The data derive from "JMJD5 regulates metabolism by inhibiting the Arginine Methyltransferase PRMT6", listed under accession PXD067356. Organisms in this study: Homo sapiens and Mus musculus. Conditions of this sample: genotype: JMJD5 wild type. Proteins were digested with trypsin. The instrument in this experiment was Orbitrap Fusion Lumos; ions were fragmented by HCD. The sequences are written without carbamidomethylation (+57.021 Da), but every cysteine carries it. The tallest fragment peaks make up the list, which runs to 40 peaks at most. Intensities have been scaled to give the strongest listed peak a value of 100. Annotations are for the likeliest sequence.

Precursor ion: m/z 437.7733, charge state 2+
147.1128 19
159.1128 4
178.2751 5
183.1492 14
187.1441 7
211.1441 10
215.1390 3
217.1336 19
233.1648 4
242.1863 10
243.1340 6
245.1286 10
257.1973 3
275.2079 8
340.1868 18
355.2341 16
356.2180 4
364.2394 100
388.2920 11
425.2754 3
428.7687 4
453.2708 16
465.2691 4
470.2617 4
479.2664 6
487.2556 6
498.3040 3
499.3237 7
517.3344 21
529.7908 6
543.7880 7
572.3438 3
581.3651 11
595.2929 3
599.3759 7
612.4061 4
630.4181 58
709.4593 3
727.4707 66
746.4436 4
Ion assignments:
| m/z | ion |
|---|---|
| 147.1128 | y1 +K |
| 275.2079 | y2 +K |
| 388.2920 | y3 +L |
| 517.3344 | y4 +E |
| 630.4181 | y5 +L |
| 727.4707 | y6 +P |
| 364.2394 | y6 2+ |
| 245.1286 | b2 +FP |
| 487.2556 | b4 +LE |
| 257.1973 | y2-H2O |
| 499.3237 | y4-H2O |
| 612.4061 | y5-H2O |
| 709.4593 | y6-H2O |
| 355.2341 | y6-H2O 2+ |
| 217.1336 | a2 |
| 428.7687 | prec-H2O 2+ |
| 183.1492 | internal PL-CO |
| 211.1441 | internal PL |
| 215.1390 | internal LE-CO |
| 242.1863 | internal LK |
| 243.1340 | internal LE |
| 340.1868 | internal PLE |
| 356.2180 | internal LEL |
| 453.2708 | internal PLEL |
| 581.3651 | internal PLELK |
Likeliest peptide: FPLELKK (prob. 98%)
Mods: none; Elemental formula: C43H71N9O10; Bond coverage: 6 of 6; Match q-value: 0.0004; Residues the ladder does not order: none